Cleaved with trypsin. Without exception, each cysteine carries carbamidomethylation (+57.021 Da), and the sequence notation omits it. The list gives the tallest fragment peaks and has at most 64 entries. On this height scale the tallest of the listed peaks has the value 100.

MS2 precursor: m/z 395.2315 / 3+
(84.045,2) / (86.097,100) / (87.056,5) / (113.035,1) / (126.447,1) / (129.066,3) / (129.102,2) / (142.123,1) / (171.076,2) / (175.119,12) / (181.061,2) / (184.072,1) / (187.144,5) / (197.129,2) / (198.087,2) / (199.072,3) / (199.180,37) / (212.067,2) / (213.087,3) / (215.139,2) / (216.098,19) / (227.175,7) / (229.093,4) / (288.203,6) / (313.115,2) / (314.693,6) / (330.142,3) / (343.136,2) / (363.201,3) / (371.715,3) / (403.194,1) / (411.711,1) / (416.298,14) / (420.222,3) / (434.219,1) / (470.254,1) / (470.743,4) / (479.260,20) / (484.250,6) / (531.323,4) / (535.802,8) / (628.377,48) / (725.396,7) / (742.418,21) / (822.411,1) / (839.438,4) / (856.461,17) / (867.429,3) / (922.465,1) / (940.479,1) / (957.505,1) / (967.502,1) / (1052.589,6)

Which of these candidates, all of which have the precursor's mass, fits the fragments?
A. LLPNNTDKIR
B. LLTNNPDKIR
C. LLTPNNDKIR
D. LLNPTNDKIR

The answer is LLTNNPDKIR, option B. b and y ions matched to peaks: 8 for A, 13 for B, 9 for C and 8 for D.

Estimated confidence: secure
Fragment assignments: {"86.10": "immonium L/I", "87.06": "immonium N", "175.12": "y1", "187.14": "int(LT-CO)", "197.13": "int(LT-H2O)", "198.09": "int(TN-H2O)", "199.18": "a2", "213.09": "int(PD)", "215.14": "int(LT)", "216.10": "int(TN)", "227.18": "b2", "229.09": "int(NN)", "288.20": "y2", "314.69": "y5++", "330.14": "int(TNN)", "363.20": "y6-NH3++", "371.72": "y6++", "416.30": "y3", "420.22": "y7-NH3++", "470.25": "y8-H2O++", "470.74": "y8-NH3++", "479.26": "y8++", "531.32": "y4", "535.80": "y9++", "628.38": "y5", "725.40": "y6-NH3", "742.42": "y6", "839.44": "y7-NH3", "856.46": "y7", "940.48": "y8-NH3", "957.51": "y8", "1052.59": "y9-H2O"}